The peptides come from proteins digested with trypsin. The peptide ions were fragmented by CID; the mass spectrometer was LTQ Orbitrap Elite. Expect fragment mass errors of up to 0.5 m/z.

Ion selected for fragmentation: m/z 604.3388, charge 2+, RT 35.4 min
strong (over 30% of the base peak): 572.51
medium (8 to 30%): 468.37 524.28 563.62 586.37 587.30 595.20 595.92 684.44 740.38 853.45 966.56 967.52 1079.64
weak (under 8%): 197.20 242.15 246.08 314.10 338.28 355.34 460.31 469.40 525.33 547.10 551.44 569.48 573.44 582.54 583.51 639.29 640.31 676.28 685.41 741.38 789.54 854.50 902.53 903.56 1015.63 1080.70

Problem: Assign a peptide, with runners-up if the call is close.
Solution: KLLLTDTTM[Oxidation]R (near certain, 99%)

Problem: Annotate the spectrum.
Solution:
y4: 524.28
y5: 639.29
y6: 740.38
y7: 853.45
y8: 966.56
y9: 1079.64
b2: 242.15
b3: 355.34
b4: 468.37
b5: 569.48
b6: 684.44
b3-NH3: 338.28
b5-H2O: 551.44
b9-H2O: 1015.63
parent-H2O 2+: 595.20
b4 iso1: 469.40
y4 iso1: 525.33
y5 iso1: 640.31
b6 iso1: 685.41
y6 iso1: 741.38
y7 iso1: 854.50
y8 iso1: 967.52
y9 iso1: 1080.70

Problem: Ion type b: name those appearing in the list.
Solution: b2, b3, b4, b5 and b6.

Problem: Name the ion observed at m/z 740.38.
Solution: The peak at m/z 740.38 belongs to y6, i.e. the last 6 residues (TDTTMR), charge 1+.

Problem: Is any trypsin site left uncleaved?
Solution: n = 1; after K1.